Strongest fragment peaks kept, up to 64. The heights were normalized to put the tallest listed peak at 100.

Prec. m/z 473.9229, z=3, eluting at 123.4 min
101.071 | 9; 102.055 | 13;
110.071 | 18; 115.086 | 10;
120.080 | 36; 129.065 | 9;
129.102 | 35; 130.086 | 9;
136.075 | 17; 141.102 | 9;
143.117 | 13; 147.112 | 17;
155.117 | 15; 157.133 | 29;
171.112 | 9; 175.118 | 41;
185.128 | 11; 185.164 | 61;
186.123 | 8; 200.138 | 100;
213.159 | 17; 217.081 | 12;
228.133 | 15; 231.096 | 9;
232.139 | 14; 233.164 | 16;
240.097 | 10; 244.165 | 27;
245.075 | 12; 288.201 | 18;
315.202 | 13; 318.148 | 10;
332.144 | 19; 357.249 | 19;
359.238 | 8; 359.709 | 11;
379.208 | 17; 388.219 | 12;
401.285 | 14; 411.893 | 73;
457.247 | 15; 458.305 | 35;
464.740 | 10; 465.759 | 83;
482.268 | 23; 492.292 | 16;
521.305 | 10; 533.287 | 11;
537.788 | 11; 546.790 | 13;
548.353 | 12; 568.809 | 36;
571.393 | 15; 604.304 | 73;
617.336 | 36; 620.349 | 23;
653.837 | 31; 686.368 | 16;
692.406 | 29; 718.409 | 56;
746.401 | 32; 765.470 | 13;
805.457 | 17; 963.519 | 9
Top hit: IVDESAK(cam)QLFGR
Probability: 90%
Modifications: carbamidomethylation on K7
Elemental formula: C62H102N18O20
Precursor error: -3.5 ppm
Share of listed intensity explained: 29%
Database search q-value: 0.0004
Residues the ladder does not order: S5-A6
Interpreted peaks:
m/z 101.071: imm(Q)
m/z 102.055: imm(E)
m/z 120.080: imm(F)
m/z 175.118: y1
m/z 185.164: a2
m/z 213.159: b2
m/z 232.139: y2
m/z 379.208: y3
m/z 464.740: b8^2
m/z 482.268: y8^2
m/z 492.292: y4
m/z 537.788: y9-H2O^2
m/z 546.790: y9^2
m/z 604.304: y10^2
m/z 620.349: y5
m/z 653.837: y11^2
m/z 805.457: y6

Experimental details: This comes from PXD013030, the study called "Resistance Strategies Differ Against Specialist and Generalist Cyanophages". Recorded for this sample: organism: Synechococcus; treatment: cyanophage infection. The proteins were cleaved with trypsin. Instrument: Q Exactive, HCD.